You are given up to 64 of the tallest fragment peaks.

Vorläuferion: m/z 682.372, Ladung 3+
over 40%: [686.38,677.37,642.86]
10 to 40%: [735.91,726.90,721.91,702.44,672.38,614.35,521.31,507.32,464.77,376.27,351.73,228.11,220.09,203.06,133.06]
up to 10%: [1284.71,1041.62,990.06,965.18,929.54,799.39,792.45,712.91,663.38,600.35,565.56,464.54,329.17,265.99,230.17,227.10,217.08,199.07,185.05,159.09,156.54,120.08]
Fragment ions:
y_1 133.06
imm(W) 159.09
int ES-18 199.07
y_2-17 203.06
int ES 217.08
y_2 220.09
int PE 227.10
tag ion 230.17
b_2(2+) 351.73
b_4(2+) 464.77
b_5(2+) 521.31
b_6(2+) 614.35
b_7(2+) 642.86
b_8-18(2+) 677.37
b_8(2+) 686.38
b_2 702.44
b_9-18(2+) 726.90
b_9(2+) 735.91
b_10(2+) 792.45
b_5 1041.62
b_7 1284.71
Interpretation: (+229.16)-K(+229.16)DPELWGSVLLESN - 99%
Monoisotopic mass: 2044.1247 Da
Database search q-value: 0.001
Peptide ends: one end was not made by the enzyme
Residues the ladder does not order: K1-D2, P3-E4, L11-E12

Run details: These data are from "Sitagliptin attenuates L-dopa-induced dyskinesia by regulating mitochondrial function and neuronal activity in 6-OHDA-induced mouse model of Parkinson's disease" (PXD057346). Sample species: Mus musculus. Recorded for this sample: run type: fraction series; material: striatum; mixed conditions: vehicle + L-dopa and sitagliptin + L-dopa; fraction: fraction 05. Enzyme: trypsin. Which instrument and fragmentation? Orbitrap Exploris 240 and HCD.